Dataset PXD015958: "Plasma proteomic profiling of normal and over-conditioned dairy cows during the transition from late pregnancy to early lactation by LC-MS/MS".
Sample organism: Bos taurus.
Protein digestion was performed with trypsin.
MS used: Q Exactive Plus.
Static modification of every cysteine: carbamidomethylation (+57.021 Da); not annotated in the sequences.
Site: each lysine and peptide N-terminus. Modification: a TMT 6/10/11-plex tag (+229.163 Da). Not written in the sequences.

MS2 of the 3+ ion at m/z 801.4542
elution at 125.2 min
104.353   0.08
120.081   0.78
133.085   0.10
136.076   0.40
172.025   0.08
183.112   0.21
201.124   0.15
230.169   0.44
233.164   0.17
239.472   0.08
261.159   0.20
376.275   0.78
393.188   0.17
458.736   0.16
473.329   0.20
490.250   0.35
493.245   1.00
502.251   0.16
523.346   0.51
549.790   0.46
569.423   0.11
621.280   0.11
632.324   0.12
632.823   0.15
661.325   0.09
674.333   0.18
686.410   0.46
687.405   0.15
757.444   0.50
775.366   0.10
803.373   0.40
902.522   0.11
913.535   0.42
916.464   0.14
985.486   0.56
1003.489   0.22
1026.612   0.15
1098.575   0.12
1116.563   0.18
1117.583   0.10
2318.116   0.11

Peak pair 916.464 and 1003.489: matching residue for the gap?
Gap 87.025: serine (S), residue mass 87.032.

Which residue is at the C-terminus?
Lysine, symbol K.

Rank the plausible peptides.
EMPSEISIFLLGVAYFK
Certainty: high

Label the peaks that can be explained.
[(376.275, "y1"), (523.346, "y2"), (686.410, "y3"), (757.444, "y4"), (913.535, "y6"), (1026.612, "y7"), (490.250, "b2"), (674.333, "b4"), (803.373, "b5"), (916.464, "b6"), (1003.489, "b7"), (1116.563, "b8"), (985.486, "b7-H2O"), (1098.575, "b8-H2O"), (183.112, "int IS-H2O"), (201.124, "int IS"), (233.164, "int IF-CO"), (261.159, "int IF"), (120.081, "immonium F"), (136.076, "immonium Y"), (230.169, "intact tag")]

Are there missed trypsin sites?
None.

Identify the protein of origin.
Pigment epithelium-derived factor (SERPINF1, Q95121), residues 196 to 212.